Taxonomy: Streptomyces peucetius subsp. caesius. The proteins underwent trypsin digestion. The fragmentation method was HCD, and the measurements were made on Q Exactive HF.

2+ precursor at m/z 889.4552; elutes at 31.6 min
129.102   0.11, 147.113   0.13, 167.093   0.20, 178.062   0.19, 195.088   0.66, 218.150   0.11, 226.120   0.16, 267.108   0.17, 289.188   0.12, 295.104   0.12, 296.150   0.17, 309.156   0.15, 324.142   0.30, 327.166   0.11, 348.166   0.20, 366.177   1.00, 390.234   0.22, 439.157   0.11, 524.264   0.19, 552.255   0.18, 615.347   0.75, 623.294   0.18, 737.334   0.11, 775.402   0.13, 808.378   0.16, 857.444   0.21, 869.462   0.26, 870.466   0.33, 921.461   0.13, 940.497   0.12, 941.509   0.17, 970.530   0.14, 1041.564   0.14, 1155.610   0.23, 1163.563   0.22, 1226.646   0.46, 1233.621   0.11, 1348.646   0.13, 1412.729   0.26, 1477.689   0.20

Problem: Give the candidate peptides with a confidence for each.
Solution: VEHWANALNQPQTAAK - 0.99

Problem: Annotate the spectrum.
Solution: y1 (147.113) | y2 (218.150) | y3 (289.188) | y4 (390.234) | y6 (615.347) | y8 (857.444) | y9 (970.530) | y10 (1041.564) | y11 (1155.610) | y12 (1226.646) | y13 (1412.729) | y14(2+) (775.402) | b3 (366.177) | b4 (552.255) | b5 (623.294) | b6 (737.334) | b7 (808.378) | b8 (921.461) | b10 (1163.563) | y1-H2O (129.102) | b3-H2O (348.166) | a4 (524.264) | internal QP (226.120) | internal EH (267.108) | internal PQT-H2O (309.156) | internal PQT (327.166)

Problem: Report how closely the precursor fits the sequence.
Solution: Since the calculated m/z is 889.4526, the error works out to +2.9 ppm.

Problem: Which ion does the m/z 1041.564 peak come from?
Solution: Peak m/z 1041.564 -> y10: the last 10 residues (ALNQPQTAAK), charge 1+.

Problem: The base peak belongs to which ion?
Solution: What appears at m/z 366.177 is b3, namely the first 3 residues (VEH), charge 1+.